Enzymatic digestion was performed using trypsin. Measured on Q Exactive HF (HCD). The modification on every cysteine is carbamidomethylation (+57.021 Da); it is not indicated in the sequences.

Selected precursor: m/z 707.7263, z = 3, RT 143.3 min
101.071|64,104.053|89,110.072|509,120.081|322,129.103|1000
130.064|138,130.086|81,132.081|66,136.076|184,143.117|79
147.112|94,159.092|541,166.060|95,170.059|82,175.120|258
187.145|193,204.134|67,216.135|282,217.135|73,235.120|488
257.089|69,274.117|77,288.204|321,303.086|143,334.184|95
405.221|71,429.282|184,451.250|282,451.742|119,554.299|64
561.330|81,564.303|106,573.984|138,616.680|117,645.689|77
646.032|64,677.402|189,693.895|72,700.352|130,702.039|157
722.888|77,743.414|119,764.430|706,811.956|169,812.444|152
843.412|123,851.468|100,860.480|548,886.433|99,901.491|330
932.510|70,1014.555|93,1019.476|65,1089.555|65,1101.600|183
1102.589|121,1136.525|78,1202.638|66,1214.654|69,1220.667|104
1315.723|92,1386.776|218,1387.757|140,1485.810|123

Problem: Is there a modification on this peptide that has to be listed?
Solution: No, none.

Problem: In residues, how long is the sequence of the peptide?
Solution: The peptide is 18 residues long.

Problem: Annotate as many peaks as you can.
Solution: 764.43 y6, 860.48 y15^2+, 159.09 immonium W, 110.07 immonium H, 235.12 int(PH), 901.49 y7, 120.08 immonium F, 288.20 y2, 216.14 int(SK), 451.25 y7^2+, 175.12 y1, 1386.78 y12, 677.40 y5, 1101.60 y9, 811.96 y14^2+, 702.04 p-NH3^3+, 743.41 y13^2+, 564.30 y4, 1220.67 b11, 851.47 y15-H2O^2+, 334.18 int(PHV), 1014.56 y8, 1315.72 y11, 274.12 b2, 722.89 b13^2+, 693.90 y12^2+, 405.22 int(PHVA), 554.30 b10^2+

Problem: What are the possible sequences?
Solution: WSKPHVATLSLHSLFELR
Est. probability: 0.99

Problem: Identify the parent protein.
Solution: Electrogenic sodium bicarbonate cotransporter 1 (SLC4A4, Q9Y6R1), residues 145 to 162.

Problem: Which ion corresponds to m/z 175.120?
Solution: The signal at m/z 175.120 corresponds to y1, namely the last residue (R), charge 1+.